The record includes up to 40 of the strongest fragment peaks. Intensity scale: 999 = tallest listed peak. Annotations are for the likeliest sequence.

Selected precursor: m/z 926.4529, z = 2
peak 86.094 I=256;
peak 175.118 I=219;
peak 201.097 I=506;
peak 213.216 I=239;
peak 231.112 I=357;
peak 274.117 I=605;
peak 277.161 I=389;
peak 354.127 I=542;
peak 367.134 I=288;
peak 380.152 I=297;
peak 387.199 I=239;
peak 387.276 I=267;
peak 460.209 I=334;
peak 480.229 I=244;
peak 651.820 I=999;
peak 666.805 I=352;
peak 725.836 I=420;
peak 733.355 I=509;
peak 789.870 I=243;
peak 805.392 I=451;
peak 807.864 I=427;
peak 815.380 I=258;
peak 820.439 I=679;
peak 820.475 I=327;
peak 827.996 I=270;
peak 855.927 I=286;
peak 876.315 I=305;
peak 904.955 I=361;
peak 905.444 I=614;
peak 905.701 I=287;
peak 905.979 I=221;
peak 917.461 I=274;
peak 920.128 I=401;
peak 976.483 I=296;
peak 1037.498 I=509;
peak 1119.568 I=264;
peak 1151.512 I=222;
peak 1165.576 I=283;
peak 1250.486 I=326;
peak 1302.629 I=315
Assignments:
- 86.094: immonium L/I
- 175.118: y1
- 274.117: b2
- 387.199: b3
- 387.276: y3
- 651.820: y12^2
- 733.355: y13^2
- 815.380: b6
- 820.475: y8
- 917.461: precursor-18^2
- 1165.576: y11
- 1302.629: y12
Rank 1: (+43.01)-VMLYHQGC(+57.02)FAGGTVLR
ID confidence: uncertain

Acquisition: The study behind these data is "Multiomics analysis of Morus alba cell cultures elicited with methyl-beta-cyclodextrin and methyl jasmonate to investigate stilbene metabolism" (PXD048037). This one is from Morus alba. The sample: material: suspension culture cells; extract: total protein, phenol extraction, tryptic digest; time: 48 h. Peptides were generated by digestion with trypsin. Precursors were fragmented using CID; instrument: 6550 iFunnel Q-TOF LC/MS.